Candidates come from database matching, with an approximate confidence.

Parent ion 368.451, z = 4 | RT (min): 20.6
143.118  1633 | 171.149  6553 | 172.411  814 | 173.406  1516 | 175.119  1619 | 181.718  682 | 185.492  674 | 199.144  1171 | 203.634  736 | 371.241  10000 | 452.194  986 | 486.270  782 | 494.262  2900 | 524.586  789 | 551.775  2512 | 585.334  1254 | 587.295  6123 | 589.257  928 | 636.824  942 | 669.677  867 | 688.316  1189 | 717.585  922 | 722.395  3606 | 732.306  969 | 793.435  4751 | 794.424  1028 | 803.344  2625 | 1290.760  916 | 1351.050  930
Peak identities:
y1+ 175.119
y3+ 371.241
y4+ 486.270
y5+ 585.334
y6+ 722.395
y7+ 793.435
y9++ 494.262
y10++ 551.775
y11++ 587.295
y12++ 636.824
b2+ 199.144
a2+ 171.149
Assignment: VVVADGHAHVDPVR
Estimated confidence: 99%
Lower-ranked matches: none
PTMs: none | Calculated monoisotopic mass: 1469.7739 Da | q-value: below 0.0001 | Protein's organism: Ferrimicrobium acidiphilum | Precursor neutral mass: 1469.775 Da | Order not shown by the fragments: G6-H7, P12-V13

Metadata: The sample was sourced from Ferrimicrobium acidiphilum DSM 19497. Recorded for this sample: strain: DSM 19497; material: cells. The protease here was trypsin. Fragmentation was carried out by HCD, with Orbitrap Fusion as the instrument.